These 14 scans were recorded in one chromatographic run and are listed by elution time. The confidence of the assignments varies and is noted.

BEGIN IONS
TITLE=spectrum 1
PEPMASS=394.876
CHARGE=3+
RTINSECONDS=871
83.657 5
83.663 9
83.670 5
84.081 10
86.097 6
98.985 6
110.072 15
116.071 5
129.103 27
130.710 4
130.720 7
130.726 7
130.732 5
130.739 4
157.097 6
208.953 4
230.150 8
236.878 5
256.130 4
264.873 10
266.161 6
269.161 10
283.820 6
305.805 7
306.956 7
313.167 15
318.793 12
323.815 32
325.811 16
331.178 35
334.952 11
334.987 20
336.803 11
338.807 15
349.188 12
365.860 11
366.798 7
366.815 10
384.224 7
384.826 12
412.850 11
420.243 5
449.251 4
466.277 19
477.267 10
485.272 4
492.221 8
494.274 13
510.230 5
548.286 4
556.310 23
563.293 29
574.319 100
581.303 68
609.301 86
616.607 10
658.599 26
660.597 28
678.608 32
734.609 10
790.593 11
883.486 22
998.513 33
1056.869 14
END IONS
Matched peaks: immonium K-NH3 = 84.08 | immonium H = 110.07 | internal PGT = 256.13 | b2 = 266.16 | y10+++ = 349.19 | internal PGTK = 384.22 | y4 = 420.24 | a4 = 466.28 | y5 = 477.27 | internal PGTKT = 485.27 | b4 = 494.27 | y6-H2O = 556.31 | y6 = 574.32 | a5 = 581.30 | b5 = 609.30
First choice: HKEVDPGTKTA
Estimated probability: 98%
Formula: C50H83N15O18 | Monoisotopic mass: 1181.6041 Da | Share of listed intensity explained: 39%

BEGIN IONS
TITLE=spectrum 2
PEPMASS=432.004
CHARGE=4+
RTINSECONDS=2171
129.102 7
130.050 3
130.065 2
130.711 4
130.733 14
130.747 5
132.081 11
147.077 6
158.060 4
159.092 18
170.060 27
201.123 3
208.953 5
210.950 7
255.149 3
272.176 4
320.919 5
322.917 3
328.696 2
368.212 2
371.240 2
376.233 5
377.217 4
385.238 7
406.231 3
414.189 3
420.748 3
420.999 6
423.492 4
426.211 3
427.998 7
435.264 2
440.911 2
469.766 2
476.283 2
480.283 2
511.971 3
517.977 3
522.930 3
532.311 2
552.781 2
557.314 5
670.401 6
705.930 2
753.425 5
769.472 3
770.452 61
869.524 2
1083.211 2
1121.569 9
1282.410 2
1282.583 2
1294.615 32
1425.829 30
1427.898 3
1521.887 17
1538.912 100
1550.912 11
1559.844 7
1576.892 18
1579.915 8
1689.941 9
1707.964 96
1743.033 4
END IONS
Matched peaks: no ion series assigned
First choice: unassigned

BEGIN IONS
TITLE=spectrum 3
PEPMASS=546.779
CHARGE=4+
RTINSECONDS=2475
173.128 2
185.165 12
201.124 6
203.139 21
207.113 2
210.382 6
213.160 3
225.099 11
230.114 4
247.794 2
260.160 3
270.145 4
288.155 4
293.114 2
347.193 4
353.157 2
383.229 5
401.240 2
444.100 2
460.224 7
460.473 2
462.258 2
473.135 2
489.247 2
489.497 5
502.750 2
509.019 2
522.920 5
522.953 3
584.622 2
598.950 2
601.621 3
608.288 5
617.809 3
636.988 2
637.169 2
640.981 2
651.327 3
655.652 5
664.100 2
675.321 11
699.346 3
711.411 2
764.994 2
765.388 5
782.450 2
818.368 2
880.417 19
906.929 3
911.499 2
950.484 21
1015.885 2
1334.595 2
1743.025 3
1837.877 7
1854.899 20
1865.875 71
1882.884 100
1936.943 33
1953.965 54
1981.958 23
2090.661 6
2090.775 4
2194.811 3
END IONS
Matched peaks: internal VL-CO = 185.17 | y2 = 203.14 | internal VL = 213.16 | b2 = 225.10 | b3 = 353.16 | b10++ = 617.81 | b11++ = 675.32 | b8 = 950.48 | a16 = 1854.90 | b16-NH3 = 1865.88 | b16 = 1882.88 | a17 = 1953.97 | b17 = 1981.96
First choice: SHQKRTPDFHDKYGNAVLA
Estimated probability: 90%
Formula: C96H146N30O29 | Monoisotopic mass: 2183.0872 Da | Share of listed intensity explained: 63%

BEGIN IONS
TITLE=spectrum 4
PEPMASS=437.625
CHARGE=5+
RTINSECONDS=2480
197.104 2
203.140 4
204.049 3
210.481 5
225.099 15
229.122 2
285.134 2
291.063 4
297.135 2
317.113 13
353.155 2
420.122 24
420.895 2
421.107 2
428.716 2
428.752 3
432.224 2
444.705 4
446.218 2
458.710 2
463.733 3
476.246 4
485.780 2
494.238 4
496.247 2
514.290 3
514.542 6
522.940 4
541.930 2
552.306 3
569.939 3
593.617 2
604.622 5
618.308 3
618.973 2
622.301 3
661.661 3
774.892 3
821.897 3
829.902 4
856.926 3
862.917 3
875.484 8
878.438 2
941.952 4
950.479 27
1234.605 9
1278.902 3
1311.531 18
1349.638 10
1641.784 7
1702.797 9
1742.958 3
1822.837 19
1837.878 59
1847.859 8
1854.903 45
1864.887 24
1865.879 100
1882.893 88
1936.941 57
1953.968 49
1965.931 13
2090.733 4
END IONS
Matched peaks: a2 = 197.10 | y2 = 203.14 | b2 = 225.10 | b3 = 353.16 | b15+++ = 604.62 | b16++ = 941.95 | b8 = 950.48 | b10 = 1234.61 | b11 = 1349.64 | a16 = 1854.90 | b16-H2O = 1864.89 | b16-NH3 = 1865.88 | b16 = 1882.89
First choice: SHQKRTPDFHDKYGNAVLA
Estimated probability: 90%
Formula: C96H146N30O29 | Monoisotopic mass: 2183.0872 Da | Share of listed intensity explained: 46%

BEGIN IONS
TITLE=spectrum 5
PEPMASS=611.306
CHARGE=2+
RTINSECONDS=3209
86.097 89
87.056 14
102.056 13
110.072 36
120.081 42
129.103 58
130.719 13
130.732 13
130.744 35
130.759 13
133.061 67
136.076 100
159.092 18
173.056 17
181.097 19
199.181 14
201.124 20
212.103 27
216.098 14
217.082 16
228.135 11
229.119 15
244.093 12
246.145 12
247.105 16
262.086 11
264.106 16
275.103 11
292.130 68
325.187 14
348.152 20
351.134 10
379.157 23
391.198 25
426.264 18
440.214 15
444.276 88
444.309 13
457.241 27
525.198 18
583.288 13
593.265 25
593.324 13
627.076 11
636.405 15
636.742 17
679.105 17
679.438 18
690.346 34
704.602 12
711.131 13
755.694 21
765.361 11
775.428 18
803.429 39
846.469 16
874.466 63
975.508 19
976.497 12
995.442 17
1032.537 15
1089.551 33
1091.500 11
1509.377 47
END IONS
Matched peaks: immonium L/I = 86.10 | immonium N = 87.06 | y1 = 133.06 | y2-NH3 = 173.06 | internal TGG = 216.10 | y3 = 247.11 | y4 = 348.15 | b6 = 690.35 | b7 = 803.43 | a8 = 846.47 | b8 = 874.47 | b9 = 975.51 | b10 = 1032.54 | b11 = 1089.55
First choice: MRVATMLATGGN
Estimated probability: 90%
Formula: C49H88N16O16S2 | Monoisotopic mass: 1220.6006 Da | Share of listed intensity explained: 29%

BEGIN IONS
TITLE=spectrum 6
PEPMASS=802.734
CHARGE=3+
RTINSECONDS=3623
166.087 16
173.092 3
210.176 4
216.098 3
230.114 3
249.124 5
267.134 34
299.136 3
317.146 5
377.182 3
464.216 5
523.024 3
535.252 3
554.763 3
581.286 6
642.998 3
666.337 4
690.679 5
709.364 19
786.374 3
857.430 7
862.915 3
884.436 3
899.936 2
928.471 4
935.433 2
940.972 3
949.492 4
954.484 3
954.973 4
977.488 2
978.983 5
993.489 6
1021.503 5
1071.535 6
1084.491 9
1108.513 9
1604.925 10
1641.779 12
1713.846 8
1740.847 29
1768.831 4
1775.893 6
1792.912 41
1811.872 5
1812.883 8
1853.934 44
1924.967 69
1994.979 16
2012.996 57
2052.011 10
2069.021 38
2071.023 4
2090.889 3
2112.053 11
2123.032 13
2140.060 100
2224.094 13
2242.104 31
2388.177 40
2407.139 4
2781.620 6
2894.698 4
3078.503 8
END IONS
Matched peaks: y1 = 166.09 | internal AT = 173.09 | internal ASG = 216.10 | internal GAT = 230.11 | y2-H2O = 249.12 | y2 = 267.13 | internal SGAT = 317.15 | y4-H2O = 377.18 | y5-H2O = 464.22 | y6-H2O = 535.25 | b9++ = 554.76 | b6 = 709.36 | b8 = 993.49 | b9 = 1108.51 | b14 = 1641.78 | b15 = 1740.85 | b16 = 1853.93 | b17 = 1924.97 | b18-NH3 = 1994.98 | b19-NH3 = 2052.01 | b19 = 2069.02 | a20 = 2112.05 | b20-NH3 = 2123.03 | b20 = 2140.06 | b21-NH3 = 2224.09
First choice: [Gln->pyro-Glu]-QKRTPDFHDKYGNAVLASGATF
Estimated probability: 99%
Formula: C108H160N30O33 | Monoisotopic mass: 2405.1764 Da | Share of listed intensity explained: 59%

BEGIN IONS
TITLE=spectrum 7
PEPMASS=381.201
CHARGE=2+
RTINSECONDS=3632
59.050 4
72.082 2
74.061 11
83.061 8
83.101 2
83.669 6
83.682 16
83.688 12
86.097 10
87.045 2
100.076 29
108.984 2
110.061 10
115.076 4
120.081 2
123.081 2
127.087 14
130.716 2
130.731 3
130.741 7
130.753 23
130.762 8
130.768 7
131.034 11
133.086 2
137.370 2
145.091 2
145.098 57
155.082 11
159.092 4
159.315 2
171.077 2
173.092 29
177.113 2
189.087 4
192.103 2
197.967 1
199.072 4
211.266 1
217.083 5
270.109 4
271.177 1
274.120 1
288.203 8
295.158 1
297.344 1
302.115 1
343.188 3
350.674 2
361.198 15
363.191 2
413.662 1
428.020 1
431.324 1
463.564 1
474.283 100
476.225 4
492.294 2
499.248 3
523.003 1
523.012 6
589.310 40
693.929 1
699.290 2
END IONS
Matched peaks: no ion series assigned
First choice: not identified

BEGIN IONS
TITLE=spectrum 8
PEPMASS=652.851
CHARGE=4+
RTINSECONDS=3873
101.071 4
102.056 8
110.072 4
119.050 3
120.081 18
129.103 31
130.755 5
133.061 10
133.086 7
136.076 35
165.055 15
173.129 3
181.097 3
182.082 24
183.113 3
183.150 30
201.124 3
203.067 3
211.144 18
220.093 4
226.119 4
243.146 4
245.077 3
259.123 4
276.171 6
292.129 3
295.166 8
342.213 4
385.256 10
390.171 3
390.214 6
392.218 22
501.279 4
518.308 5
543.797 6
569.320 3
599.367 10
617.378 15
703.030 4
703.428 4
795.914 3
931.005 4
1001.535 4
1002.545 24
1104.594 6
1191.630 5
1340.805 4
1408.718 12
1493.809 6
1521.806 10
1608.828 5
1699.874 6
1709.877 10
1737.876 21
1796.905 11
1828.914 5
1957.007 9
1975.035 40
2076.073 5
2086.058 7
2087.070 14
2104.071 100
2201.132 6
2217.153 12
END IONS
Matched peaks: immonium Q = 101.07 | immonium E = 102.06 | immonium F = 120.08 | immonium Y = 136.08 | y1 = 182.08 | internal IP-CO = 183.15 | internal IP = 211.14 | internal KN = 243.15 | internal ED = 245.08 | b2 = 276.17 | y2 = 295.17 | internal NKV = 342.21 | internal KQK = 385.26 | b3 = 390.21 | y3 = 392.22 | b4-NH3 = 501.28 | b4 = 518.31 | b5-H2O = 599.37 | b5 = 617.38 | b11 = 1340.81 | b16-H2O = 1957.01 | b16 = 1975.04 | a17 = 2076.07 | b17-H2O = 2086.06 | b17-H2O iso1 = 2087.07 | b17 = 2104.07 | y18-H2O = 2201.13 | b18 = 2217.15
First choice: FKNKVPEKQKLFQEDDEIPLY
Estimated probability: 90%
Formula: C121H186N28O36 | Monoisotopic mass: 2607.3585 Da | Share of listed intensity explained: 63%

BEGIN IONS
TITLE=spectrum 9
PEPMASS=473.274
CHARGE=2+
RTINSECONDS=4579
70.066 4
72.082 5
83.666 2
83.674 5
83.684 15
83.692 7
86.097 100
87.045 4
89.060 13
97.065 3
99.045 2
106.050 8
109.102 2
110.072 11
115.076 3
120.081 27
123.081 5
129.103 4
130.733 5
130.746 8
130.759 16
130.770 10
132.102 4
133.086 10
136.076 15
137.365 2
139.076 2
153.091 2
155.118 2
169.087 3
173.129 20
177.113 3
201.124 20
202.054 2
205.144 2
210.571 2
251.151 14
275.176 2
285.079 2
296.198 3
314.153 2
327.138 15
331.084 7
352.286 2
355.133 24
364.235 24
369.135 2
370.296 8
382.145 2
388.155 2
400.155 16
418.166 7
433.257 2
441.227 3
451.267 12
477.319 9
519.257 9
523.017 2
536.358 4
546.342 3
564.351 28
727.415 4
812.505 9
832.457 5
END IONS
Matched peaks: immonium L/I = 86.10 | y1 = 106.05 | immonium H = 110.07 | immonium Y = 136.08 | a2 = 173.13 | b2 = 201.12 | b3-H2O = 296.20 | internal LLH = 364.24 | internal SLLH = 451.27 | internal LLHL = 477.32 | y4 = 519.26 | a5 = 536.36 | b5-H2O = 546.34 | b5 = 564.35 | y6-H2O = 727.42 | y7 = 832.46
First choice: LSLLHLYS
Estimated probability: 85%
Lower-ranked matches: something unlisted, probability 15%
Formula: C45H72N10O12 | Monoisotopic mass: 944.5331 Da | Share of listed intensity explained: 48%

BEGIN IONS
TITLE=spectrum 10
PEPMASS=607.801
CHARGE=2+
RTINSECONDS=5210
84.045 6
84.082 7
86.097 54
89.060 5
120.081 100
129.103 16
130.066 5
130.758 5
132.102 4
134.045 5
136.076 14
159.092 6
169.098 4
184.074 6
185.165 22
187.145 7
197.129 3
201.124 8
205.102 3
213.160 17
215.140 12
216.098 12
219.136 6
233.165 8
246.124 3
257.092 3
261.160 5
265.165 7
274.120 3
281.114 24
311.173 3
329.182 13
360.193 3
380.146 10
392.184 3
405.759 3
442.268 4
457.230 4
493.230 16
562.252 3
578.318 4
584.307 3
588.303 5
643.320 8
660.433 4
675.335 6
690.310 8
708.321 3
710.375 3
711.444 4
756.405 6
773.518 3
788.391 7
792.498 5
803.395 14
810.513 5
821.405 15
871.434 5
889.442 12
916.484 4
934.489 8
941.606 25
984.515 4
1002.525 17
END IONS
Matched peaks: immonium Q-NH3 = 84.05 | immonium L/I = 86.10 | immonium F = 120.08 | y1 = 134.05 | immonium Y = 136.08 | a2 = 187.15 | b2-H2O = 197.13 | internal IS = 201.12 | b2 = 215.14 | internal SQ = 216.10 | internal LF-CO = 233.17 | internal LF = 261.16 | y2 = 281.11 | internal ISQ-H2O = 311.17 | internal ISQ = 329.18 | b3-H2O = 360.19 | internal TYD = 380.15 | internal YDI = 392.18 | internal ISQL = 442.27 | b4 = 493.23 | b5-H2O = 588.30 | b6-H2O = 675.34 | b7-H2O = 803.40 | b7 = 821.41 | b8-H2O = 916.48 | b8 = 934.49
First choice: ITYDISQLFD
Estimated probability: 90%
Formula: C56H83N11O19 | Monoisotopic mass: 1213.5867 Da | Share of listed intensity explained: 58%

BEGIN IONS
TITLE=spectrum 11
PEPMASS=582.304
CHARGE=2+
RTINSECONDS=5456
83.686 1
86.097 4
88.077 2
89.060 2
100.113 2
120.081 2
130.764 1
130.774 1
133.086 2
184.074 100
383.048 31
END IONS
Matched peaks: no ion series assigned
First choice: none found

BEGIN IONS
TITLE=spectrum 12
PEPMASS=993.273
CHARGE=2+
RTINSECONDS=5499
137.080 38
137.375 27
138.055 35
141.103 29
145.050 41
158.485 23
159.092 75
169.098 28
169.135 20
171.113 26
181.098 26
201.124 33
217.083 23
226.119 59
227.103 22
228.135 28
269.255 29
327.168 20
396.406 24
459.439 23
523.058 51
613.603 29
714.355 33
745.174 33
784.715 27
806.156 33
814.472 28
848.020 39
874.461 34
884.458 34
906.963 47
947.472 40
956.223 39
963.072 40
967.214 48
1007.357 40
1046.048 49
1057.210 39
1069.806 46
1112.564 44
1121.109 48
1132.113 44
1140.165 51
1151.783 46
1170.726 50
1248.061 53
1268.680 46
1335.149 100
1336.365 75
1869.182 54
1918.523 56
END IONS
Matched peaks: no ion series assigned
First choice: no reliable match

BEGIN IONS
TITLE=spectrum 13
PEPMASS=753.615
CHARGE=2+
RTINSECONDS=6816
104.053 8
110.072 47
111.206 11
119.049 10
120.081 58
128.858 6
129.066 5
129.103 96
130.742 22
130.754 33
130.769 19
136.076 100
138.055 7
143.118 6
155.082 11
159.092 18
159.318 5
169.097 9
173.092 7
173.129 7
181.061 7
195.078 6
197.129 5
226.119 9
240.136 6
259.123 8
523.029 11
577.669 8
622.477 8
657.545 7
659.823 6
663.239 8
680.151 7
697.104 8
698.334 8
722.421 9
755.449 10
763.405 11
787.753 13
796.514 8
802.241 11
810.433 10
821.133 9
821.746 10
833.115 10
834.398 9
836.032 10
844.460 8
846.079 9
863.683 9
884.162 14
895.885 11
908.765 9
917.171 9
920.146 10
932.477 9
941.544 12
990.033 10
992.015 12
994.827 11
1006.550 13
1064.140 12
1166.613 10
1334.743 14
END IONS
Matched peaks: no ion series assigned
First choice: unidentified

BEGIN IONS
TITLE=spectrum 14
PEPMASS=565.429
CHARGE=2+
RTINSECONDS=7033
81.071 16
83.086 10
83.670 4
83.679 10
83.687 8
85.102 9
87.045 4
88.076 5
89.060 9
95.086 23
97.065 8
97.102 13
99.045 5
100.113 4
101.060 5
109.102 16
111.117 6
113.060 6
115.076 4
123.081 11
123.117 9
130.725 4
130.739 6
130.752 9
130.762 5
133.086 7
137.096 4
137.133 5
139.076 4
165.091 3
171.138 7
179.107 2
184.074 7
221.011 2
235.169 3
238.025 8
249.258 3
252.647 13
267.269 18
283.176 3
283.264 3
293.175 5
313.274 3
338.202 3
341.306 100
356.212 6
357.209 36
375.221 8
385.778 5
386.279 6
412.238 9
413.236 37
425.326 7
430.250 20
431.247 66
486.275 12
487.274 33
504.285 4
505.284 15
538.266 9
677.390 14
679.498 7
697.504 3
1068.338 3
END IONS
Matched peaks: no ion series assigned
First choice: unidentified

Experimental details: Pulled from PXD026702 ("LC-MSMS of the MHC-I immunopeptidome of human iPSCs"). Sample: Homo sapiens. The study profiles MHC class I-presented peptides of human induced pluripotent stem cells to find pluripotency-associated peptides that could serve as shared tumor-specific antigens. Three iPSC lines were analysed either untreated or after interferon gamma treatment to raise MHC-I levels, each in two technical injections. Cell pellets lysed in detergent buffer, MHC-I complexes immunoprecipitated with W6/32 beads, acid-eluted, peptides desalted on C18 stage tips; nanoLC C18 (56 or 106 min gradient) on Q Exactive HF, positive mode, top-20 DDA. These peptides were analyzed without prior protease digestion. Instrument of acquisition: Q Exactive HF.